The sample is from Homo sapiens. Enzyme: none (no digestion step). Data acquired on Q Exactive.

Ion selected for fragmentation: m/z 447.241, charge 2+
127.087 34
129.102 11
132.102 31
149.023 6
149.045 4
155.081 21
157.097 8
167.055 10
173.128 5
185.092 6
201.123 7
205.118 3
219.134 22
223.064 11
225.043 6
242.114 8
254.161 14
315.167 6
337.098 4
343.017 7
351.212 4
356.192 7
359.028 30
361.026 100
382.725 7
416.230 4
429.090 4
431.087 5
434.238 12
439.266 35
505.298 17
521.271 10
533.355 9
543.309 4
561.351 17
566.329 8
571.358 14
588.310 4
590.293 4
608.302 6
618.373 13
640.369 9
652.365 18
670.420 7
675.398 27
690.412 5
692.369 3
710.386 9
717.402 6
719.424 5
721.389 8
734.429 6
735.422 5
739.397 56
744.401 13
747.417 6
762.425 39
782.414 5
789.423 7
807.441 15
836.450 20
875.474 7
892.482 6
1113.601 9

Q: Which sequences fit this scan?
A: GPSFKASSL - 0.99

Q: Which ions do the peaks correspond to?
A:
127.09 → a2+
132.10 → y1+
155.08 → b2+
201.12 → y2-H2O+
219.13 → y2+
242.11 → b3+
434.24 → int SFKA
505.30 → y5+
588.31 → b6+
652.37 → y6+
721.39 → y7-H2O+
739.40 → y7+
836.45 → y8+